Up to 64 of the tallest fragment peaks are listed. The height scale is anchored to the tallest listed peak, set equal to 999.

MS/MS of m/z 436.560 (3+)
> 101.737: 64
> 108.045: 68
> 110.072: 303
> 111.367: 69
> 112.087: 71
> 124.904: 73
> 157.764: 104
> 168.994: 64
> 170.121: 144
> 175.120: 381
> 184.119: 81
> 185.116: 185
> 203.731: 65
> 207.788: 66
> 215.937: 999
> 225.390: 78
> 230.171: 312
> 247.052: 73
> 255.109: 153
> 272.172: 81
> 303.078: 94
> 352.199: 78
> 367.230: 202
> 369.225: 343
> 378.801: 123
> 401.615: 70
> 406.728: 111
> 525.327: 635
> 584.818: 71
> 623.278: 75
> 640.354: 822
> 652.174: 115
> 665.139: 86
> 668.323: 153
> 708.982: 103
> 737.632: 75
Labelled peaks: 110.072 is H immonium | 112.087 is R-NH3 immonium | 175.120 is y1 | 184.119 is b1²⁺ | 185.116 is y3²⁺ | 230.171 is intact tag | 272.172 is y2 | 352.199 is y3-NH3 | 367.230 is b1 | 369.225 is y3 | 525.327 is y4 | 640.354 is y5 | 668.323 is b4
Best hit: (tmt)-HADDDRPPR [0.99]
PTMs: a TMT 6/10/11-plex tag on the N-terminus
Molecular formula: C51[13C]4H87N18[15N]O18
Intensity explained: 55%
Backbone bonds with an ion: 6 of 8
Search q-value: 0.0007
Taxon: Homo sapiens
Residues whose order the peaks leave open: A2-D4

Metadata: Sample species: Homo sapiens. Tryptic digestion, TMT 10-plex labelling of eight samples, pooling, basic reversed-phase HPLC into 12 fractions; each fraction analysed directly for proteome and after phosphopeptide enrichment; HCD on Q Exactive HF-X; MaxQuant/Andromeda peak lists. Recorded for this sample: strain: iPSC line with NKX2-1 GFP and SFTPC tdTomato reporters; material: iPSC-derived alveolar epithelial type 2 cells; genotype: doxycycline-inducible KRAS G12D in AAVS1; extract: whole proteome; tmt mix: doxycycline vs vehicle. The protein sample was treated with trypsin for digestion. Instrument | Q Exactive HF-X. The software merged each recognised isotope cluster into one peak at charge 1.